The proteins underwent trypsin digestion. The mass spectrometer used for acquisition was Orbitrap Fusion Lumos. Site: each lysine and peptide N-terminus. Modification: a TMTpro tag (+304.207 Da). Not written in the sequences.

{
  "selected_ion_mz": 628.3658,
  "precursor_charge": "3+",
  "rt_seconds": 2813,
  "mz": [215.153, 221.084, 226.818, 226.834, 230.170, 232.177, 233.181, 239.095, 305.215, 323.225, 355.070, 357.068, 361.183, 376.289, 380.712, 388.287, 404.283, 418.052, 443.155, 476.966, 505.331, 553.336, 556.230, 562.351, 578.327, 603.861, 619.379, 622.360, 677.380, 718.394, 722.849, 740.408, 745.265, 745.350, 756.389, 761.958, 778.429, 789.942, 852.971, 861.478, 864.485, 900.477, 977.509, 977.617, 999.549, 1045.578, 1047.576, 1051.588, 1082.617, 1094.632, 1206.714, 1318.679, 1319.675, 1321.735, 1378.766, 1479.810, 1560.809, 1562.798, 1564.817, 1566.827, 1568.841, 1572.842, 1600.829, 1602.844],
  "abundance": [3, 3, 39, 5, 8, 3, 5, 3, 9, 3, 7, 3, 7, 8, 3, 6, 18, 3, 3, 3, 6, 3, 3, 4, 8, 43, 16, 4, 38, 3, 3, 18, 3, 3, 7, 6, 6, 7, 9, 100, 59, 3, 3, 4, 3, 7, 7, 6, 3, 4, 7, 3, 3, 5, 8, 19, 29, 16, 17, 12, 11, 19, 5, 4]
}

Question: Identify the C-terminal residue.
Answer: It is arginine (R).

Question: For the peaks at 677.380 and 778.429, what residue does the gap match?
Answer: Here the gap is 101.049, a match for threonine (T) with its residue mass of 101.048.

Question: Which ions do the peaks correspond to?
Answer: 305.22 cleaved tag, 361.18 y3, 376.29 a1, 404.28 b1, 505.33 b2, 553.34 y7²⁺, 562.35 b3, 603.86 y8²⁺, 622.36 parent-H2O³⁺, 677.38 b4, 740.41 y11²⁺, 761.96 b9²⁺, 778.43 b5, 1206.71 y8, 1321.74 y9, 1378.77 y10, 1479.81 y11

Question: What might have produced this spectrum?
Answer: VTGDTQALKGER (99%)

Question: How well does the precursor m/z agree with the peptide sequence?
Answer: The calculated value is m/z 628.3662, and the resulting error is -0.7 ppm.

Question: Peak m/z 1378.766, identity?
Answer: It is y10 at m/z 1378.766: the last 10 residues (GDTQALKGER), charge 1+.

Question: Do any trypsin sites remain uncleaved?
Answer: 1 in total, after K9.

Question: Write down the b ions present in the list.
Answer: b1, b2, b3, b4, b5 and b9.